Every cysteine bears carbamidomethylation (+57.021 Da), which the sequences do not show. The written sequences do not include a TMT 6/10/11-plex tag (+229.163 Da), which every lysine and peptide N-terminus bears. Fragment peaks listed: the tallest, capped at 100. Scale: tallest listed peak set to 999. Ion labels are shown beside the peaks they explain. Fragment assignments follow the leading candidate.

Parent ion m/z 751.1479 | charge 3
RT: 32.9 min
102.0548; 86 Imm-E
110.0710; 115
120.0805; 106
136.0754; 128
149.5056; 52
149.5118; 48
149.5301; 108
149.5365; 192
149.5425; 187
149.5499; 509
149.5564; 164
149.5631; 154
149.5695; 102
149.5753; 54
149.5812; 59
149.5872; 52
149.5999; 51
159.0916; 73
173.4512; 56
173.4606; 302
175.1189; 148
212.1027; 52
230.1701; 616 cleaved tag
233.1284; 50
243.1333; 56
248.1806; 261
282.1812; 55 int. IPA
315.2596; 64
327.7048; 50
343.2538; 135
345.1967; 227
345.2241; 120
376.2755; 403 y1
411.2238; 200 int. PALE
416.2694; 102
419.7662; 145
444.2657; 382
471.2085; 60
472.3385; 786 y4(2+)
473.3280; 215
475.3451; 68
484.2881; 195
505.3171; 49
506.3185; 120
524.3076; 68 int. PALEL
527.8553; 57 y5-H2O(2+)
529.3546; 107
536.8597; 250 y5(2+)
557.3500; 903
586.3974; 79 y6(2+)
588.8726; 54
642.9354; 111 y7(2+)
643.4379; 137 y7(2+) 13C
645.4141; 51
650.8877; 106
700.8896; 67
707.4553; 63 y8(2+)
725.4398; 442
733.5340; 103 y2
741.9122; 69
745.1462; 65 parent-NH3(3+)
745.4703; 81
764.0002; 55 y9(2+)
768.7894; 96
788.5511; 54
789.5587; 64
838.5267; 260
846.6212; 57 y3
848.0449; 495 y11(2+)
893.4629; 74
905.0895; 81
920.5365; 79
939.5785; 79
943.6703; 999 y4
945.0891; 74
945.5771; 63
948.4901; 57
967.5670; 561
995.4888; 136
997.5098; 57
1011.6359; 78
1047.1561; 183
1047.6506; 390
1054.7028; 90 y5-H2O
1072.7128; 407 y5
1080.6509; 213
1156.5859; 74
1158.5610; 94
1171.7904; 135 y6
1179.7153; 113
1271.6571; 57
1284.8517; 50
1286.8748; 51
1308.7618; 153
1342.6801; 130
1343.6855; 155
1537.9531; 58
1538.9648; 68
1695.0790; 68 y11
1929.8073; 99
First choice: NVIPALELVEPIKK selected as M+1
ID confidence: 90%
PTMs: only the fixed ones | Molecular formula: C97[13C]12H187N20[15N]3O26 | Calculated monoisotopic mass: 2249.4331 Da | Matched intensity: 34% | Bonds covered: 10 of 13

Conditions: organism=Homo sapiens. Sample conditions: material: sperm from semen; clinical group: normal. Proteins were digested with trypsin. Instrument: Orbitrap Fusion; fragmentation: HCD.